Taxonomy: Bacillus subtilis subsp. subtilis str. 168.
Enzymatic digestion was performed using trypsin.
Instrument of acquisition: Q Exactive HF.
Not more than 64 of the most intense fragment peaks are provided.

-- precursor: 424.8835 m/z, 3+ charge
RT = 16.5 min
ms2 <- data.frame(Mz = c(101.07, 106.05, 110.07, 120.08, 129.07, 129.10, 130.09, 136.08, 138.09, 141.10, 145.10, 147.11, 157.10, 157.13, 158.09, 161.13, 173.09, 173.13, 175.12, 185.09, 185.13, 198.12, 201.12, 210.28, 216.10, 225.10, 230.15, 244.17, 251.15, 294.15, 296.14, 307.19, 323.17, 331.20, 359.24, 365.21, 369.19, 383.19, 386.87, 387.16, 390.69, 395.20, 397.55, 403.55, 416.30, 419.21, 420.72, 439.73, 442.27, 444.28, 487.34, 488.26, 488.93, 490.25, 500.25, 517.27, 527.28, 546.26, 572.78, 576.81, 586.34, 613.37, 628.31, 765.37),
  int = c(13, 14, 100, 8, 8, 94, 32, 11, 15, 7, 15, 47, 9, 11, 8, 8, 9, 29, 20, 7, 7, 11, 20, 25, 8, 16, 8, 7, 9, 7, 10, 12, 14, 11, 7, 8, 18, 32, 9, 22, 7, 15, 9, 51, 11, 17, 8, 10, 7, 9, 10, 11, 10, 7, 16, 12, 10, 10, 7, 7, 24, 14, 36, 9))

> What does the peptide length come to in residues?
Residue count: 10.

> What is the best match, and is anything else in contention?
DRDIQHITM[Oxidation]K
Estimated confidence: 99%

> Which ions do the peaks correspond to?
imm H 110.07, y1-H2O 129.10, p-CH4SO^3 403.55, y1 147.11, b5 628.31, y1-NH3 130.09, b6^2 383.19, b3 387.16, p-NH3^3 419.21, b4 500.25, y3 395.20, y5^2 323.17, imm Q 101.07, y3-CH4SO 331.20, b7^2 439.73, b6 765.37, y4-CH4SO 444.28, y2-CH4SO 230.15, b8^2 490.25, y2 294.15